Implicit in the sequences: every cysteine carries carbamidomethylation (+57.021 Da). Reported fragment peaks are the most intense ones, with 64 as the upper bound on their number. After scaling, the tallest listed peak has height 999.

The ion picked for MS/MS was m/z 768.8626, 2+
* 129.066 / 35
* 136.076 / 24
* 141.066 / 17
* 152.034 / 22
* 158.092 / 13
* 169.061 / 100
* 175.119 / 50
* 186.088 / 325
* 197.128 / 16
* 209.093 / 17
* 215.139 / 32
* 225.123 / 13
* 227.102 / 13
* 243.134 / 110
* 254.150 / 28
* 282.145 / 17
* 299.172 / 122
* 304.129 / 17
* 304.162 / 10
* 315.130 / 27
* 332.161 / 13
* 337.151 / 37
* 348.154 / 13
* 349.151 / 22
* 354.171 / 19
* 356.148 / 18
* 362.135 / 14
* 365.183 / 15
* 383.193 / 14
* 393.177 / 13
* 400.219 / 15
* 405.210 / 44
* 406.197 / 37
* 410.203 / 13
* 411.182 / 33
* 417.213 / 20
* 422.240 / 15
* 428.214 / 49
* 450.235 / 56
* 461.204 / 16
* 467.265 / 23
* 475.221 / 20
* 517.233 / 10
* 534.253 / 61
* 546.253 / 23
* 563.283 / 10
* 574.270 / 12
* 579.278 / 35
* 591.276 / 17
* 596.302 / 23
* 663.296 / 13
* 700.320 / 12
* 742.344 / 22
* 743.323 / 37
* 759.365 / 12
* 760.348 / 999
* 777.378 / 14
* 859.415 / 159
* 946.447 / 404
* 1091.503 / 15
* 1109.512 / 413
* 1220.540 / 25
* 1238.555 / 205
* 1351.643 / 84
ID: GQLEYSVPEETER (0.99)
Chemical formula: C65H101N17O26
Mass error: +0.2 ppm
Share of listed intensity explained: 86%
Protein match: Protocadherin alpha-C1 (PCDHAC1, Q9H158)
Organism: Homo sapiens
Neutral mass: 1535.711 Da
Order taken from the database: G1-Q2
Marked peaks: 175.119 is y1+, 304.162 is y2+, 405.210 is y3+, 534.253 is y4+, 663.296 is y5+, 760.348 is y6+, 859.415 is y7+, 946.447 is y8+, 1109.512 is y9+, 1238.555 is y10+, 1351.643 is y11+, 186.088 is b2+, 299.172 is b3+, 428.214 is b4+, 591.276 is b5+, 777.378 is b7+, 742.344 is y6-H2O+, 743.323 is y6-NH3+, 1091.503 is y9-H2O+, 546.253 is y9-H2O++, 1220.540 is y10-H2O+, 169.061 is b2-NH3+, 282.145 is b3-NH3+, 410.203 is b4-H2O+, 759.365 is b7-H2O+, 158.092 is a2+, 400.219 is a4+, 563.283 is a5+, 197.128 is VP internal, 209.093 is PE-H2O internal, 215.139 is LE-CO internal, 225.123 is LE-H2O internal, 227.102 is PE internal, 243.134 is LE internal, 356.148 is PEE internal, 406.197 is LEY internal, 136.076 is imm. Y

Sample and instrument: The biological material was derived from Homo sapiens. Note that fragmentation was by HCD.